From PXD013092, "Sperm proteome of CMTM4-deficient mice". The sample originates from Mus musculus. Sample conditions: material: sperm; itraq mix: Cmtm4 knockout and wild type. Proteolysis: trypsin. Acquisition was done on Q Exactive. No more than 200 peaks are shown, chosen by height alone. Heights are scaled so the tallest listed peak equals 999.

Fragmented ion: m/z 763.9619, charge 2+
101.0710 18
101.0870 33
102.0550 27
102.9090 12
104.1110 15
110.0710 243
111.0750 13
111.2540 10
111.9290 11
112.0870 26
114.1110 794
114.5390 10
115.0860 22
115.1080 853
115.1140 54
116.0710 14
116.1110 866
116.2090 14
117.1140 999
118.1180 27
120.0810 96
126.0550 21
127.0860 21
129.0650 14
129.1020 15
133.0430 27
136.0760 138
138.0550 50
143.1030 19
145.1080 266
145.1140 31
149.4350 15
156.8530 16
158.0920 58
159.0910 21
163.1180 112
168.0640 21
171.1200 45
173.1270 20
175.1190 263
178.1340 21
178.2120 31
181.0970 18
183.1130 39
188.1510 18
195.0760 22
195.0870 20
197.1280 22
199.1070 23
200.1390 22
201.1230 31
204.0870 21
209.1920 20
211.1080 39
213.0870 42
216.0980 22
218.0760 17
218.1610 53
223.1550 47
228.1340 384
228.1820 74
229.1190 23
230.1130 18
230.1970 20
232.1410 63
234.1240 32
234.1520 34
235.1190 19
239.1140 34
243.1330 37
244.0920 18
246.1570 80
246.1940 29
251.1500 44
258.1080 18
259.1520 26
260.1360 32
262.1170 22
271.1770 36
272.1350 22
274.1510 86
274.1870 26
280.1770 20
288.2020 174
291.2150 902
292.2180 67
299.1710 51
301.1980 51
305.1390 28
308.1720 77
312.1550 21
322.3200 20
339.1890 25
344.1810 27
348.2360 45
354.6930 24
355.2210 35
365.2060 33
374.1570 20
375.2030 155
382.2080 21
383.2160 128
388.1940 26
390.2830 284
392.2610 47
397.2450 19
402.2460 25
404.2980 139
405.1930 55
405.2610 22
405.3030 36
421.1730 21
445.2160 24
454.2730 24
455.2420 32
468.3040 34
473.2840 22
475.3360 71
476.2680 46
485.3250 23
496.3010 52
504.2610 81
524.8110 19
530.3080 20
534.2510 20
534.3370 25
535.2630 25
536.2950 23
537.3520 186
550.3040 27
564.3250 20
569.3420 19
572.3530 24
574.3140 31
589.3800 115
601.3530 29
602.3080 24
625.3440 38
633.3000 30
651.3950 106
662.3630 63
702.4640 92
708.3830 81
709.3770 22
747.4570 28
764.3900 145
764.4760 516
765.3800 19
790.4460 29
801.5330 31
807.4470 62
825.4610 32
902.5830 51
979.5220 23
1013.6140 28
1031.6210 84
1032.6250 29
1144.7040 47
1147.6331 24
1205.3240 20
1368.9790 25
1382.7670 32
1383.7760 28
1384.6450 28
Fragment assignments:
* 291.2150 = y1
* 404.2980 = y2
* 475.3360 = y3
* 589.3800 = y4
* 702.4640 = y5
* 801.5330 = y6
* 902.5830 = y7
* 1031.6210 = y8
* 1144.7040 = y9
* 246.1570 = b1
* 383.2160 = b2
* 496.3010 = b3
* 625.3440 = b4
* 825.4610 = b6
* 274.1870 = y1-NH3
* 572.3530 = y4-NH3
* 1013.6140 = y8-H2O
* 365.2060 = b2-H2O
* 708.3830 = b5-H2O
* 354.6930 = b5-H2O++
* 807.4470 = b6-H2O
* 218.1610 = a1
* 355.2210 = a2
* 468.3040 = a3
* 299.1710 = int. INA
* 344.1810 = int. IET
* 102.0550 = imm E
* 110.0710 = imm H
* 145.1080 = cleaved tag
* 114.1110 = reporter
* 115.1080 = reporter
* 115.1140 = reporter
* 116.1110 = reporter
* 117.1140 = reporter
* 111.0750 = imm H isotope
* 118.1180 = reporter isotope
* 292.2180 = y1 isotope
* 405.3030 = y2 isotope
* 1032.6250 = y8 isotope
Proposed peptides:
- [iTRAQ4plex]-THIETVINALK[iTRAQ4plex] - 99%
Modified residues: an iTRAQ 4-plex tag on the N-terminus and an iTRAQ 4-plex tag on K11; Monoisotopic mass: 1525.9072 Da; Precursor error: +1.4 ppm; Intensity explained: 53%; Source protein: AP-2 complex subunit alpha-2 (Ap2a2, P17427); Organism: Mus musculus; Residues whose order the peaks leave open: none